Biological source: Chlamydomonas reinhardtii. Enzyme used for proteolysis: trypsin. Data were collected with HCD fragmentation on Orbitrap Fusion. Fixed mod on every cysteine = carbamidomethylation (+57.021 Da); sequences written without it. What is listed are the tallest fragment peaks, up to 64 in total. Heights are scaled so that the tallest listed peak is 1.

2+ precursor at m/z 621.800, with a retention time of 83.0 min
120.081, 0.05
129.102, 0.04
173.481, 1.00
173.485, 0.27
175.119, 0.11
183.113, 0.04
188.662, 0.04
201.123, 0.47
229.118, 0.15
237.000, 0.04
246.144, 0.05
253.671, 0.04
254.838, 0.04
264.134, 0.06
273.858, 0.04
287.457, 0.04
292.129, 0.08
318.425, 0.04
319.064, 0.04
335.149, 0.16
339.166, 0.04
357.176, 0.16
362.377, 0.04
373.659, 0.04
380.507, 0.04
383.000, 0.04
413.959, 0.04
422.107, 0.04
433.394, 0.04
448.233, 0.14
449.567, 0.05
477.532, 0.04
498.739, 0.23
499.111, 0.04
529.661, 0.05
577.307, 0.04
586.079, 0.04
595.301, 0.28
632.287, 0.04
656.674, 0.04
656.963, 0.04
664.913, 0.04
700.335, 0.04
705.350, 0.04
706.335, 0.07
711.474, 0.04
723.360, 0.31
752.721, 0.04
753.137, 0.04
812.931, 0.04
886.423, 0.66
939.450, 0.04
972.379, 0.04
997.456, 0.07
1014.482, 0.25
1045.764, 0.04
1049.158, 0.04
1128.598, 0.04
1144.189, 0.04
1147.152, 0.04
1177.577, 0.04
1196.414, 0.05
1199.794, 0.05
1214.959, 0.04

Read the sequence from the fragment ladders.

With m/z 621.800 and charge 2+, the precursor has a neutral mass of 1241.585 Da.

y ions: C-terminus first, starting mass water plus a proton (19.018):
y1 175.119: +156.101 = R
y2 335.149: +160.030 = C(+57.02)
y3 448.233: +113.084 = L/I
y4 595.301: +147.068 = F
y5 723.360: +128.059 = Q
y6 886.423: +163.063 = Y
y7 1014.482: +128.059 = Q
Final y -> MH+: 228.11 = possibly D + L/I, or E + V, or M + P

b series read N-terminus first; origin at a proton (1.007):
b2 229.118: +228.111 = possibly D + L/I, or E + V, or M + P
b3 357.176: +128.058 = Q

Together the steps give {228.111}QYQFLCR, with each open stretch written as its mass. Each L may be isoleucine.

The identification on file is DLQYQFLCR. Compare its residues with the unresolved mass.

228.111: DL, 228.111 by calculation
Its calculated mass is 1241.586 Da, and the precursor gives 1241.585.

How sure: 0.99
Ion assignments:
* 120.081 = imm. F
* 175.119 = y1
* 201.123 = a2
* 229.118 = b2
* 264.134 = internal QY-CO
* 292.129 = internal QY
* 335.149 = y2
* 339.166 = b3-H2O
* 357.176 = b3
* 448.233 = y3
* 595.301 = y4
* 706.335 = y5-NH3
* 723.360 = y5
* 886.423 = y6
* 997.456 = y7-NH3
* 1014.482 = y7